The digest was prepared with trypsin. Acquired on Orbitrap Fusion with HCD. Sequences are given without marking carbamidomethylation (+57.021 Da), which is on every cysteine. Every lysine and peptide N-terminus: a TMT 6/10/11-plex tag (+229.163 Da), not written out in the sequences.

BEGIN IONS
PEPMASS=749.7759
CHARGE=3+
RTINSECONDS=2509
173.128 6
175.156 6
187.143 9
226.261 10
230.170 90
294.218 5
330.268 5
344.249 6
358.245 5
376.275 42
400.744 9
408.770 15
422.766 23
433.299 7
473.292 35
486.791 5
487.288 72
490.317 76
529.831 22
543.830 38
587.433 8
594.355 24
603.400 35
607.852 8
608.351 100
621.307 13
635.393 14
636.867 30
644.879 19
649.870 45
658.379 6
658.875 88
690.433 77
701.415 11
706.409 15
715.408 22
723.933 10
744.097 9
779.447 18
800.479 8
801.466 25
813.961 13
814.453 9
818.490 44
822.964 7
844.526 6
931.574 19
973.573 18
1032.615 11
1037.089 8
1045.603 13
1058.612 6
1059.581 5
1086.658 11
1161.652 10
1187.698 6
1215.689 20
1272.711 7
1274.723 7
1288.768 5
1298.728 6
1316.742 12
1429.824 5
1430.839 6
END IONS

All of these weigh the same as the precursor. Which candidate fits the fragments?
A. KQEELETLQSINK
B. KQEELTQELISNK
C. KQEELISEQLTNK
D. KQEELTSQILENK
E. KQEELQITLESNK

A

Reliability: very high
Peak labels:
230.170 intact tag
294.218 b1++
358.245 b2++
376.275 y1
400.744 y5-H2O++
422.766 b3++
473.292 y2-NH3
487.288 b4++
490.317 y2
543.830 b5++
603.400 y3
608.351 b6++
649.870 b7-H2O++
658.875 b7++
690.433 y4
706.409 b8-H2O++
744.097 precursor-NH3+++
779.447 b9++
800.479 y5-H2O
801.466 y5-NH3
813.961 b10-H2O++
814.453 b10-NH3++
818.490 y5
822.964 b10++
844.526 b3
931.574 y6
973.573 b4
1032.615 y7
1086.658 b5
1187.698 a6
1215.689 b6
1298.728 b7-H2O
1316.742 b7
1429.824 b8
1430.839 b8 M+1